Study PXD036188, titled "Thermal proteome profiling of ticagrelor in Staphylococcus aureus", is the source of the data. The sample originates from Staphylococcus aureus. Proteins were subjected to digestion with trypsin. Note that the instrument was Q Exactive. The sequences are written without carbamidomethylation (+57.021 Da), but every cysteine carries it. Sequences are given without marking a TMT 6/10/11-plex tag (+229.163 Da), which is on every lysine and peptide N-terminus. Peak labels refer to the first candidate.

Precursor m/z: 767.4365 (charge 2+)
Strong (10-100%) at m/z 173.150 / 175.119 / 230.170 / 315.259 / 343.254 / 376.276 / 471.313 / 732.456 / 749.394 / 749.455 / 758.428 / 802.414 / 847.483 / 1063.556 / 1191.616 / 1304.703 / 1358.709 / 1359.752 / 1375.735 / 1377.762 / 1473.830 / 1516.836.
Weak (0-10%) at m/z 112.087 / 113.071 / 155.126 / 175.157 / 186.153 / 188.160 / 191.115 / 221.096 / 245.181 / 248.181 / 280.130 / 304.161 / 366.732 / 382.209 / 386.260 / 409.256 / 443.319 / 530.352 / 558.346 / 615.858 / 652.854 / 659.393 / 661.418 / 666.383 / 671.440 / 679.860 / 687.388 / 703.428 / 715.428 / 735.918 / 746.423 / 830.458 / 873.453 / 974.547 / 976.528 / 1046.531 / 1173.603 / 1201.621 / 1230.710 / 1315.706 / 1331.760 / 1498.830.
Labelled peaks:
cleaved tag	230.170
y4	732.456
b5	802.414
y1	175.119
b1	343.254
y8	1191.616
p-18^2	758.428
b2	471.313
a1	315.259
y7	1063.556
b8	1359.752
y5	847.483
y4-17	715.428
b4	687.388
y8-18	1173.603
b3	558.346
y4^2	366.732
b7^2	615.858
a4	659.393
b7	1230.710
y5-17	830.458
y7-17	1046.531
y6	976.528
a3	530.352
R-17 immonium	112.087
a2	443.319
a8	1331.760
b6	873.453
y2	304.161
y3	661.418
Proposed peptides:
#1 LQSEDAKER - 99%
Calculated monoisotopic mass: 1532.8564 Da; Explained intensity: 58%; Bond coverage: 8 of 8; Observed mass: 1532.858 Da; Residues the ladder does not order: none